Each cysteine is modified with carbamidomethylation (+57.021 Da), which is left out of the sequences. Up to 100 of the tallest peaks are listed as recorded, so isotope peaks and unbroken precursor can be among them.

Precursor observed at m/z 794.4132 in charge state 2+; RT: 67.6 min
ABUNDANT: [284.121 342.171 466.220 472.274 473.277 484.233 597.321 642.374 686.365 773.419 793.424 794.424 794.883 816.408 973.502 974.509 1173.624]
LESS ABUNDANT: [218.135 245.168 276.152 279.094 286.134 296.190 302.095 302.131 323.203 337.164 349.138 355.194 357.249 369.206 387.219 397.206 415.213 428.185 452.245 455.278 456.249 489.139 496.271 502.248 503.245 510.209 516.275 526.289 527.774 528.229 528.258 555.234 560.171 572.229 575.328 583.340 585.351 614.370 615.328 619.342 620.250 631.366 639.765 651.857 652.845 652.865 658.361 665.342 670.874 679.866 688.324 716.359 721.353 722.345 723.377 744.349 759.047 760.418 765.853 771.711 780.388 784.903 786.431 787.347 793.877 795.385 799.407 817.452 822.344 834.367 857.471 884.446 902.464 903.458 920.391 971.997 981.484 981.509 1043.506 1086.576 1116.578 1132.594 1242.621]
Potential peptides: {"ETALSLAEMGLPVEK": "99%"}
Chemical formula: C69H118N16O24S | Calculated monoisotopic mass: 1586.8226 Da | Share of listed intensity explained: 37% | Bond coverage: 10 of 14 | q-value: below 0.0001 | Order not shown by the fragments: E1-A3, P12-V13, E14-K15
Labelled peaks: 276.152 = y2, 284.121 = b3-H2O, 302.131 = b3, 387.219 = y7 2+, 397.206 = b4-H2O, 415.213 = b4, 472.274 = y4, 473.277 = y4 M+1, 484.233 = b5-H2O, 502.248 = b5, 585.351 = y5, 597.321 = b6-H2O, 615.328 = b6, 642.374 = y6, 686.365 = b7, 773.419 = y7, 884.446 = y8-H2O, 902.464 = y8, 973.502 = y9, 974.509 = y9 M+1, 1086.576 = y10, 1116.578 = b11, 1173.624 = y11

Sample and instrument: Proteolysis was carried out with trypsin.